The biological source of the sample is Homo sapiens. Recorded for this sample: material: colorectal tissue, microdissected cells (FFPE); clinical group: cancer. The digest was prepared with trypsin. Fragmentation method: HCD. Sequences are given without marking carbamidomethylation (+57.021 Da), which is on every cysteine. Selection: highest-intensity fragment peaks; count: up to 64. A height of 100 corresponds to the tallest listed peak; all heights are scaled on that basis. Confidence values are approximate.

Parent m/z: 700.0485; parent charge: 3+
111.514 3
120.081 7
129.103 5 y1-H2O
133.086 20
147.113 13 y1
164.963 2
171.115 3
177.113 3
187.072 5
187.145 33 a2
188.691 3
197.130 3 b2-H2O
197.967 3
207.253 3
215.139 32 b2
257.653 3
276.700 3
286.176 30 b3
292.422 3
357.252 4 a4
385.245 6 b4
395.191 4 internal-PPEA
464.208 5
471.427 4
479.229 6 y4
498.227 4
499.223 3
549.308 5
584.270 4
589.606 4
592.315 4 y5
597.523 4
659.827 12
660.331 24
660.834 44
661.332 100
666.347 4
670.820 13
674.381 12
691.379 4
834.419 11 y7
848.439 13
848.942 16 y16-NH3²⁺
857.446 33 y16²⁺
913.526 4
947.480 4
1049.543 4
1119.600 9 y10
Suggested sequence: TLAVPPEASIATLNQLCATK
Match confidence: 90%
Modified residues: only the fixed ones; Elemental formula: C91H156N24O30S; Calculated monoisotopic mass: 2097.1140 Da